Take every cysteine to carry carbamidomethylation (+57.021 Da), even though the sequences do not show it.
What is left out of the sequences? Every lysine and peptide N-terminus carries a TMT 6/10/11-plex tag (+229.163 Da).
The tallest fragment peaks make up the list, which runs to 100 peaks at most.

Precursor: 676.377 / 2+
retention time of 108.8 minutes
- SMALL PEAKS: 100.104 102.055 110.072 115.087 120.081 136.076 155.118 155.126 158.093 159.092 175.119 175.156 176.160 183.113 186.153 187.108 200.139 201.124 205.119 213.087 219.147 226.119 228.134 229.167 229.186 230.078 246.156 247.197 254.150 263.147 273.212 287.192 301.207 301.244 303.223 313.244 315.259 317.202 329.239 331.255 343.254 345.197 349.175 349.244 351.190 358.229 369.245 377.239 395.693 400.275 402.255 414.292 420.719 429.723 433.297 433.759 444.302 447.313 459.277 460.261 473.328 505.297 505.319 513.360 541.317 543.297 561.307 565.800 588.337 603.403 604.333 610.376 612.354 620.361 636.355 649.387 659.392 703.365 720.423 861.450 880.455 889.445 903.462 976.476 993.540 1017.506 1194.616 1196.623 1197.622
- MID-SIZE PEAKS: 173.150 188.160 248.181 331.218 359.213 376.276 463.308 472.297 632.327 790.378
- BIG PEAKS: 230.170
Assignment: ELCAWSK (confidence 99%)
Mods: only the fixed ones
Molecular formula: C55[13C]8H100N12[15N]2O16S
Calculated mass: 1350.7372 Da
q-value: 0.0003
Annotation: 376.276 -> y1, 463.308 -> y2, 649.387 -> y3, 720.423 -> y4, 880.455 -> y5, 993.540 -> y6, 359.213 -> b1, 472.297 -> b2, 632.327 -> b3, 703.365 -> b4, 889.445 -> b5, 976.476 -> b6, 331.218 -> a1, 444.302 -> a2, 604.333 -> a3, 861.450 -> a5, 102.055 -> imm(E), 159.092 -> imm(W), 230.170 -> intact tag

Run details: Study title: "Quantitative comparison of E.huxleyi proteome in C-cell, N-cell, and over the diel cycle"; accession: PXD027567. The sample was obtained from Emiliania huxleyi. The proteins underwent trypsin digestion. Tandem mass spectra were obtained on Q Exactive HF by means of HCD fragmentation.